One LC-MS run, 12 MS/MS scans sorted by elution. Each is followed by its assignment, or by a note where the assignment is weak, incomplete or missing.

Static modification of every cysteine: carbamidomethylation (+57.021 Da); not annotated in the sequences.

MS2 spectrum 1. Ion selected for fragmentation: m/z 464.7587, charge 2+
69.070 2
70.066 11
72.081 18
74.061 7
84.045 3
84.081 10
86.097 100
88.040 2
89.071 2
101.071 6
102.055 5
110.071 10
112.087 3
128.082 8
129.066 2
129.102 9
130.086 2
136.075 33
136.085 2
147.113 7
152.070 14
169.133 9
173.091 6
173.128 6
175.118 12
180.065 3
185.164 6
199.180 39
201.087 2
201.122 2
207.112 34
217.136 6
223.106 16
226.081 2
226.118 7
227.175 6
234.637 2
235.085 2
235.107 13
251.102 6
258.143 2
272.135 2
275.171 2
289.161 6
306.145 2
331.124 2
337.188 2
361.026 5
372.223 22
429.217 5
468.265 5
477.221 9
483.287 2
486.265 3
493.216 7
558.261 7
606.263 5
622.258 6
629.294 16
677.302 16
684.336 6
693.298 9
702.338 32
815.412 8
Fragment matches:
86.097 → imm(L/I)
199.180 → a2
702.338 → y6
372.223 → y3
70.066 → imm(P)
84.081 → imm(K-NH3)
129.102 → y1-H2O
147.113 → y1
684.336 → y6-H2O
227.175 → b2
101.071 → imm(Q)
102.055 → imm(E)
486.265 → y4
84.045 → imm(E-H2O)
275.171 → y2
258.143 → y2-NH3
130.086 → y1-NH3
331.124 → int SEN
Top hit: IISENPQK
Chance of being right: 99%
Probably co-isolated: AYAEGM(ox)NR, 2+, precursor 464.20. Ions: y1 175.118, b2 235.107, y2 289.161, b3 306.145, y4 493.216, y5 622.258, y6 693.298

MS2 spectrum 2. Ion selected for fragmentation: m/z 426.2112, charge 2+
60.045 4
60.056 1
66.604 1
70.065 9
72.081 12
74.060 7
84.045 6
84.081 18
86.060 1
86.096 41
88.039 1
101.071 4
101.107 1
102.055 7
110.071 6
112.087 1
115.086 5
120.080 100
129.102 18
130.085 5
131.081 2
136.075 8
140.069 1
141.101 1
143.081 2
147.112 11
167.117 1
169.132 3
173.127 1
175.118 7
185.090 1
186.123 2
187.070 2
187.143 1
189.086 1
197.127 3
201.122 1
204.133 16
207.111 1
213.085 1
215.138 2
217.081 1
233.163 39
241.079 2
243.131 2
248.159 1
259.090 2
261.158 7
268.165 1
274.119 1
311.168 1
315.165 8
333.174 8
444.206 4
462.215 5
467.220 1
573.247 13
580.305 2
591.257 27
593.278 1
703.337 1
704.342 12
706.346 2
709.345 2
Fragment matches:
120.080 → imm(F)
86.096 → imm(L/I)
233.163 → a2
591.257 → y5
129.102 → y1-H2O
84.081 → imm(K-NH3)
204.133 → y2
573.247 → y5-H2O
704.342 → y6
147.112 → y1
333.174 → y3
315.165 → y3-H2O
102.055 → imm(E)
261.158 → b2
84.045 → imm(E-H2O)
462.215 → y4
130.085 → y1-NH3
444.206 → y4-H2O
241.079 → int EE-H2O
187.070 → int EG
215.138 → int LE-CO
186.123 → y2-H2O
259.090 → int EE
243.131 → int LE
101.107 → imm(K)
Top hit: FLEEEGK
Chance of being right: 99%

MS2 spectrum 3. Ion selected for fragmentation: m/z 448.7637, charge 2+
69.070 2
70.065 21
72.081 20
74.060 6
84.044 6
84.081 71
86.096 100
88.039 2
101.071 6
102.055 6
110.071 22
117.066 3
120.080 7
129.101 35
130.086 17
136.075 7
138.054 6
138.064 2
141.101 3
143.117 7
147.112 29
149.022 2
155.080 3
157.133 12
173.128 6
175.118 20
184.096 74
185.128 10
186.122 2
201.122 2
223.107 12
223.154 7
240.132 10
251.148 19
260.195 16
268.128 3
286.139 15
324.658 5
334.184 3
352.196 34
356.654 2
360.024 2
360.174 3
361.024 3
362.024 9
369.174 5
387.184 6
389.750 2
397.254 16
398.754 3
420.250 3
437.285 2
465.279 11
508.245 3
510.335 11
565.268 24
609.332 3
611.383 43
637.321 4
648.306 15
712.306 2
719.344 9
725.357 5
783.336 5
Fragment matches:
86.096 → imm(L/I)
84.081 → imm(K-NH3)
611.383 → y5
129.101 → y1-H2O
352.196 → int TIH
147.112 → y1
110.071 → imm(H)
130.086 → y1-NH3
397.254 → y3
260.195 → y2
286.139 → b3
510.335 → y4
465.279 → int ITIH
387.184 → b4
74.060 → imm(T)
369.174 → b4-H2O
637.321 → b6
609.332 → a6
268.128 → b3-H2O
334.184 → int TIH-H2O
88.039 → a1
Top hit: DGITIHLK
Chance of being right: 45%
Other possibilities: DGTIIHLK 5%
Probably co-isolated: IAM(ox)GAFDR, 2+, precursor 448.72. Ions: y1 175.118, b2 185.128, y4 508.245, y5 565.268, y6 712.306, y7 783.336

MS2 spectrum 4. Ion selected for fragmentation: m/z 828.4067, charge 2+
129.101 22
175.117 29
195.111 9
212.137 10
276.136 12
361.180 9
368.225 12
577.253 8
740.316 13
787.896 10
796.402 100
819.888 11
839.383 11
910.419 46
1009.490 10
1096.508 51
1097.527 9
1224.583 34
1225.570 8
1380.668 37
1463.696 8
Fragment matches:
796.402 → prec-CH4SO++
1096.508 → y10
910.419 → y8
1380.668 → y13
1224.583 → y11
175.117 → y1
740.316 → y6
276.136 → b2
368.225 → b4-CH4SO
819.888 → prec-NH3++
839.383 → y7
1009.490 → y9
212.137 → b2-CH4SO
361.180 → y3
1463.696 → y14-CH4SO
577.253 → y5
Top hit: KM(ox)GVQSVAVYSEADR
Chance of being right: 99%

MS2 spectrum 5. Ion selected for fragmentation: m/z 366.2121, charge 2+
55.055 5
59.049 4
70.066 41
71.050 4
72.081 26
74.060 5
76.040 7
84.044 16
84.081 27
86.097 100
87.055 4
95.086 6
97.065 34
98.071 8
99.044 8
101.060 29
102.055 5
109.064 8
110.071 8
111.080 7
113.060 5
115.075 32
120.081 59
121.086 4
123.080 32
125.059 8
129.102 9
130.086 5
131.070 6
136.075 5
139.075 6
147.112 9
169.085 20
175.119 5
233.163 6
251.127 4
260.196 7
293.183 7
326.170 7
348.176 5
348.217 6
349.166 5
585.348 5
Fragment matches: -
Top hit: no confident match

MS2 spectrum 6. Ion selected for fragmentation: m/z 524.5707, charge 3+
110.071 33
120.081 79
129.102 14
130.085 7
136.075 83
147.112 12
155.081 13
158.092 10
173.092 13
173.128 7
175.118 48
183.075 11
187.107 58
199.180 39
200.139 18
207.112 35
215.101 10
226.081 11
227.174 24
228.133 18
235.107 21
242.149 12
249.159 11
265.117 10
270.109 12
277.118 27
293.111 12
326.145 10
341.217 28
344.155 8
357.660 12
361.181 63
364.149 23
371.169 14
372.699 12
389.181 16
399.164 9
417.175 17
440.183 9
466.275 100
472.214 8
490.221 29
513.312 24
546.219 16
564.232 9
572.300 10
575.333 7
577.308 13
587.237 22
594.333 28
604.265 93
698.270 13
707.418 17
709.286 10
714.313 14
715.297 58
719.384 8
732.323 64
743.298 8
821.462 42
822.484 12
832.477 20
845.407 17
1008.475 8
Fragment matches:
604.265 → y5
136.075 → imm(Y)
120.081 → imm(F)
732.323 → y6
361.181 → y3
715.297 → y6-NH3
175.118 → y1
207.112 → int SF-CO
490.221 → y4
277.118 → int FE
364.149 → int SFE
587.237 → y5-NH3
235.107 → int SF
417.175 → b4-H2O
845.407 → y7
546.219 → b5-H2O
714.313 → y6-H2O
173.092 → a2
293.111 → int EY
242.149 → int LQ
357.660 → y6-H2O++
270.109 → b3-H2O
183.075 → b2-H2O
265.117 → int EY-CO
158.092 → y1-NH3
709.286 → b6-H2O
564.232 → b5
472.214 → y4-H2O
1008.475 → y8
344.155 → y3-NH3
Top hit: EASFEYLQNEGER
Chance of being right: 99%
Probably co-isolated: LLNIQPPPR, 2+, precursor 524.32. Ions: b2 227.174, b3 341.217, y4 466.275, y5 594.333, y6 707.418, y7 821.462

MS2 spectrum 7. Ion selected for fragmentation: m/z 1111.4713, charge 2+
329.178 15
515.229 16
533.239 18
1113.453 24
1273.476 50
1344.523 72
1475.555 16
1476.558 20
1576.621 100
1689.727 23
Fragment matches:
1576.621 → y14
1344.523 → y12
1273.476 → y11
1113.453 → y10
1689.727 → y15
1476.558 → y13 iso1
533.239 → b5
515.229 → b5-H2O
1475.555 → y13
329.178 → int SQL
Top hit: GM(ox)SQLITMACGSCSNENAFK
Chance of being right: 90%

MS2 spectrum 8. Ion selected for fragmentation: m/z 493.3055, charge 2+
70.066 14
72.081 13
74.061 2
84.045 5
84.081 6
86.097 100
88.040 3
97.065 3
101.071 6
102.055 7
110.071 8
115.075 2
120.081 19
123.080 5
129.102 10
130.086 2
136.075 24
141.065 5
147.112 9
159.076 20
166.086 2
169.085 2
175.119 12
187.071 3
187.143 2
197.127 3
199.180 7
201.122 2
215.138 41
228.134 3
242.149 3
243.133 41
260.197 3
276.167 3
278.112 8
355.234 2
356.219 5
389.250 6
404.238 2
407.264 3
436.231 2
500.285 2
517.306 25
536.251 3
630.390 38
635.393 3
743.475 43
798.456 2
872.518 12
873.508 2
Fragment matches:
86.097 → imm(L/I)
743.475 → y6
215.138 → a2
243.133 → b2
630.390 → y5
517.306 → y4
175.119 → y1
872.518 → y7
102.055 → imm(E)
389.250 → y3
101.071 → imm(Q)
356.219 → b3
84.045 → imm(E-H2O)
276.167 → y2
242.149 → int LQ
74.061 → imm(T)
500.285 → y4-NH3
355.234 → int ILQ
Top hit: LEILQLTR
Chance of being right: 99%

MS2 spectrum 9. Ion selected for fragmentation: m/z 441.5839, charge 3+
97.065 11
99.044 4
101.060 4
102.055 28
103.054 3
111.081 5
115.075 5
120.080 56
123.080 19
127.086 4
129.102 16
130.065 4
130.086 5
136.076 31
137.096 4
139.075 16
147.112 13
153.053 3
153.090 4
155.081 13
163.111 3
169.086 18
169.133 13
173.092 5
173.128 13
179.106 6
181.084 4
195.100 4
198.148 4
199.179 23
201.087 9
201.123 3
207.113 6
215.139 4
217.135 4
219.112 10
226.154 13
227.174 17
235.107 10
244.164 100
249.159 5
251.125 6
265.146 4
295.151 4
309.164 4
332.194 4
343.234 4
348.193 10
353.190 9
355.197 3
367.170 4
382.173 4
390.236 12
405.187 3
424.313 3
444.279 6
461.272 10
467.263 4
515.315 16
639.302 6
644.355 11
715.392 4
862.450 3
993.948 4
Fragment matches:
244.164 → y2
120.080 → imm(F)
136.076 → imm(Y)
102.055 → imm(E)
199.179 → a2
227.174 → b2
515.315 → y5
129.102 → y1-H2O
173.128 → int TV-CO
147.112 → y1
155.081 → int AT-H2O
226.154 → y2-H2O
390.236 → b3
644.355 → y6
219.112 → int AF
348.193 → int LYA
235.107 → int YA
461.272 → b4
201.087 → int AE
444.279 → y4
207.113 → int YA-CO
130.086 → y1-NH3
173.092 → int AT
249.159 → y5-H2O++
715.392 → y7
343.234 → y3
382.173 → int YAF
201.123 → int TV
Top hit: LLYAFAEATVPK
Chance of being right: 99%

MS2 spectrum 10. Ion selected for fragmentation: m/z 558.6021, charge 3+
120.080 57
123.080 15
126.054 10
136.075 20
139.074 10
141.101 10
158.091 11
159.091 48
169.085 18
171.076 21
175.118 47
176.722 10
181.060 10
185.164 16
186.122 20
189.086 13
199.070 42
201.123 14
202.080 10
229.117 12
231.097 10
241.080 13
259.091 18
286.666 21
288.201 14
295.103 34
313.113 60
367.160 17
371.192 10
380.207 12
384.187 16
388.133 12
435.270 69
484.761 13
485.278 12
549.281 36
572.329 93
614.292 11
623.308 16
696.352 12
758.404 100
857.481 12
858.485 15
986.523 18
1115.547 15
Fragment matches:
758.404 → y5
572.329 → y4
435.270 → y3
313.113 → b3-H2O
120.080 → imm(F)
159.091 → imm(W)
175.118 → y1
199.070 → b2-H2O
549.281 → y8-H2O++
286.666 → y4++
259.091 → int EE
986.523 → y7
1115.547 → y8
201.123 → int VE-CO
288.201 → y2
484.761 → y7-H2O++
189.086 → a2
241.080 → int EE-H2O
857.481 → y6
388.133 → int EEE
229.117 → int VE
158.091 → y1-NH3
614.292 → y9-NH3++
371.192 → y5-NH3++
231.097 → int EE-CO
202.080 → int SN
Top hit: ESNVEEEVWHFLR
Chance of being right: 99%

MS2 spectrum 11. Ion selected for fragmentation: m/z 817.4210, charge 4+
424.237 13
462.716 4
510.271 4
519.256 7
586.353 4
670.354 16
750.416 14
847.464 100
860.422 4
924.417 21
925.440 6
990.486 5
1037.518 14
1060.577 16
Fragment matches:
847.464 → y7
924.417 → b8
1060.577 → y9
1037.518 → b9
750.416 → y6
424.237 → y7++
519.256 → b9++
990.486 → b18++
860.422 → b8-CH4SO
462.716 → b8++
Top hit: IM(ox)PHTEAQIVNVETGELTNLNVPGELYIR
Chance of being right: 60%

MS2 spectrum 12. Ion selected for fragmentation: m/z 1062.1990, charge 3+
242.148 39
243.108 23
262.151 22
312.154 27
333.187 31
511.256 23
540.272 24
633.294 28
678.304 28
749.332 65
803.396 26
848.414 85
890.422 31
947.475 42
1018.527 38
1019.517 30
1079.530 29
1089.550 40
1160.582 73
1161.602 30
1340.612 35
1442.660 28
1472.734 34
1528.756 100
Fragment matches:
1528.756 → y16
848.414 → y8
1160.582 → y12
749.332 → y7
947.475 → y9
1089.550 → y11
242.148 → b2
1018.527 → y10
1340.612 → b12-NH3
333.187 → y3
1079.530 → b10
678.304 → y6
312.154 → int PDV
Top hit: IQVNPNEVNAFMWLGPDVAAAVVATEDGTR
Chance of being right: 90%

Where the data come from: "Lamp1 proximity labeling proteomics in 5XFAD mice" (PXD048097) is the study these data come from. Species of origin: Mus musculus. Proximity labeling proteomics was used to identify the proteome of plaque-associated axonal spheroids in Alzheimer's disease model mice. Brain sections from 5XFAD mice were labeled using Lamp1 as the bait and compared with a control labeling reaction. Proteins were cut into peptides with trypsin. Precursors were fragmented using HCD; instrument: Q Exactive.